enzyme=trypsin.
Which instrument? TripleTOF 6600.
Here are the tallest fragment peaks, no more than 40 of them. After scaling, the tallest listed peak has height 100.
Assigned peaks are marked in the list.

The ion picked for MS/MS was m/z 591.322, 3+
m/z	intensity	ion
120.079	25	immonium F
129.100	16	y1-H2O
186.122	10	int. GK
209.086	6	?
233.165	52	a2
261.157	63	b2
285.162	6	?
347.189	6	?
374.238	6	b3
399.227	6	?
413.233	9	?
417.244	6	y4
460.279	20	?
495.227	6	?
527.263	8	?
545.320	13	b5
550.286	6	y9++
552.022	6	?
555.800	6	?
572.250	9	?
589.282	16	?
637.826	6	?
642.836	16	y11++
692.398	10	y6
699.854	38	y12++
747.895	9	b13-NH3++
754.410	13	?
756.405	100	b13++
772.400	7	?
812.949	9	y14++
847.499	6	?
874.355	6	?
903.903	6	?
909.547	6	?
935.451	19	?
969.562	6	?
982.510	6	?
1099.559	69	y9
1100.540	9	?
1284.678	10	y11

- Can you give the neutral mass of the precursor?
  The m/z less the proton mass (1.00728), all multiplied by 3, is 1770.944 Da.

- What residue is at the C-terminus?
  That is lysine (K).

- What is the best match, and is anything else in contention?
  1. FLINGKPFYFQGVNK (confidence 99%)

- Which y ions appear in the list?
  y4, y6, y9, y11, y12 and y14.

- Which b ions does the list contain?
  b2, b3, b5 and b13.

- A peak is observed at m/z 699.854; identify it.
  m/z 699.854 = y12++; the last 12 residues (NGKPFYFQGVNK), charge 2+.